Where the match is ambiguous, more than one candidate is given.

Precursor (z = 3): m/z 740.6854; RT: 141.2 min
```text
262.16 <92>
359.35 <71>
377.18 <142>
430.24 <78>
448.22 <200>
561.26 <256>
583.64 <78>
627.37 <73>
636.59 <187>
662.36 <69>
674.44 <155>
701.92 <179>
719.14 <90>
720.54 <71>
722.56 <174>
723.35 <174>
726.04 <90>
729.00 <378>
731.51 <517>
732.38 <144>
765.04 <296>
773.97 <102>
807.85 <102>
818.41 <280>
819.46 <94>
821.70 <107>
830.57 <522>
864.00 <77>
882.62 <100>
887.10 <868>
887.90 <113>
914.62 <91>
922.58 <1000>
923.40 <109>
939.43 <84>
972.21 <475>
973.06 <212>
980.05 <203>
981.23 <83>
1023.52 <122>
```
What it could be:
1. VFEVDDHIAC[Propionamide]AMSGLIADSR - 0.30
Explained peaks: 262.16 y2; 377.18 y3; 430.24 y4-H2O; 448.22 y4; 561.26 y5; 627.37 b11-H2O++; 636.59 b11++; 674.44 y6; 701.92 b12++; 731.51 y7; 732.38 y7 13C; 765.04 b14-H2O++; 773.97 b14++; 818.41 y8; 819.46 y8 13C; 830.57 b15++; 887.10 b16++; 922.58 b17++; 980.05 b18++; 1023.52 b19++

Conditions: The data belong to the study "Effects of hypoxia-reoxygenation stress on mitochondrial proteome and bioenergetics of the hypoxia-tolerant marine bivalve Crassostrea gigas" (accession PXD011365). Sample organism: Magallana gigas. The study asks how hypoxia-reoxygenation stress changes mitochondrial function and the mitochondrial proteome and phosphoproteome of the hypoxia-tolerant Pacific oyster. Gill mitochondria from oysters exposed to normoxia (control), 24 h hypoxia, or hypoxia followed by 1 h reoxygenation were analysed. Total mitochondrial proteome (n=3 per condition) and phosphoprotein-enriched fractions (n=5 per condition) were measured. Sample conditions: material: gill mitochondria; extract: phosphoprotein-enriched mitochondrial proteins. Proteins were digested with trypsin. Tandem mass spectra were obtained by CID. Fragment masses are of low resolution, good to about 0.5 m/z.